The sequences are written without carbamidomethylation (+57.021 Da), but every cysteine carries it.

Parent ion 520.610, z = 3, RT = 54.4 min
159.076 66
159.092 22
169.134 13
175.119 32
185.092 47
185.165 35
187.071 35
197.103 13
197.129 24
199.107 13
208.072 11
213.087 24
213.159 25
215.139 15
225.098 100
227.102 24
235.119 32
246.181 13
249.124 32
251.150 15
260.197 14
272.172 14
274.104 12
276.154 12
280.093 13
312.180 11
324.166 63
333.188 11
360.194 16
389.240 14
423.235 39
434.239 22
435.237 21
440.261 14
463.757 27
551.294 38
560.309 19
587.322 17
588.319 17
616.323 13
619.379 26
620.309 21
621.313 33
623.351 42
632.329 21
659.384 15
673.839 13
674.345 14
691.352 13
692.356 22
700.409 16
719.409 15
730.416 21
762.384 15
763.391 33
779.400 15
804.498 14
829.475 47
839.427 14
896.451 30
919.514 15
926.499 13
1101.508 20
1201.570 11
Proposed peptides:
#1 SHVVQLGDTPHLEK 99%
Mods: none | Theoretical neutral mass: 1558.8104 Da | Explained intensity: 26% | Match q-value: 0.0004 | Protein's organism: Cupriavidus metallidurans | Measured neutral mass: 1558.808 Da
Peaks accounted for: a2 = 197.103, b2 = 225.098, int(GDT) = 274.104, y2 = 276.154, y5++ = 312.180, b3 = 324.166, y3 = 389.240, b4 = 423.235, b5 = 551.294, y5 = 623.351, y7 = 839.427, y8 = 896.451

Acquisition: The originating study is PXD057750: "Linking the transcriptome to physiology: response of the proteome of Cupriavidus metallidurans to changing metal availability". Material from Cupriavidus metallidurans CH34 was analysed. Cupriavidus metallidurans CH34 and its plasmid-free derivative AE104 were challenged with a toxic metal mix or starved of metals with EDTA and compared with untreated controls. Label-free bottom-up proteomics measured the proteome changes after 3 hours (1.5 cell duplications), in soluble and membrane fractions. The sample: medium: Tris-buffered mineral salt medium with sodium gluconate. Cleavage enzyme: trypsin. Setup: Orbitrap Exploris 480, HCD.